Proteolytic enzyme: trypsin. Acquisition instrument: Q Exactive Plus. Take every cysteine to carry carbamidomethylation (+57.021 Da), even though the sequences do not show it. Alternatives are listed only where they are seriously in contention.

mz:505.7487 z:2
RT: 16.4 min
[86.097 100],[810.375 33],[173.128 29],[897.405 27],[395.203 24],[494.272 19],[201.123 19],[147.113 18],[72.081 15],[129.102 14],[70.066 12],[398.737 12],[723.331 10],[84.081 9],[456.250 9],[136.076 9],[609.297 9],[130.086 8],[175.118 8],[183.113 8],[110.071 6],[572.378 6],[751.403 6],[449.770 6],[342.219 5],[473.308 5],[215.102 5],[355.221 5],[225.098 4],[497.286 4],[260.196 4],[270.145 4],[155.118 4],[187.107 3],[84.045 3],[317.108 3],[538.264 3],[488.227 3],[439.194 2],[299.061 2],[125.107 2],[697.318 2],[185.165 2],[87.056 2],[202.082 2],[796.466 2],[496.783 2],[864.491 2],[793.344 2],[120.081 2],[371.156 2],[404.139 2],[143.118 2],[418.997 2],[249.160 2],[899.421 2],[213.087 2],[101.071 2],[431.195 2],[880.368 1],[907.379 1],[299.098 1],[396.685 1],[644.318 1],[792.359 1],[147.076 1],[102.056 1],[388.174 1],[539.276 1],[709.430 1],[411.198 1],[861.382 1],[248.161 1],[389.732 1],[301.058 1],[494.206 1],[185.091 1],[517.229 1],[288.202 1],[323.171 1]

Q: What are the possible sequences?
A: LSSNDVGYR
Certainty: confident, 99%
Not ruled out: n/a

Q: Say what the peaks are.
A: imm(L/I) = 86.10; y7 = 810.38; a2 = 173.13; y8 = 897.41; y3 = 395.20; y4 = 494.27; b2 = 201.12; imm(V) = 72.08; y6 = 723.33; imm(Y) = 136.08; y5 = 609.30; y1 = 175.12; b2-H2O = 183.11; b3-H2O = 270.15; int(SND) = 317.11; imm(N) = 87.06; int(SN) = 202.08; y7-NH3 = 793.34; int(SSND) = 404.14; y8-NH3 = 880.37; int(SND-H2O) = 299.10; y7-H2O(2+) = 396.69; y7-H2O = 792.36; b5 = 517.23
Likely interfering peptide: VDSHVVNIK (2+), giving y1 = 147.11; b2 = 215.10; y2 = 260.20; b4 = 439.19; y4 = 473.31; b5 = 538.26; y5 = 572.38; y6 = 709.43; y7 = 796.47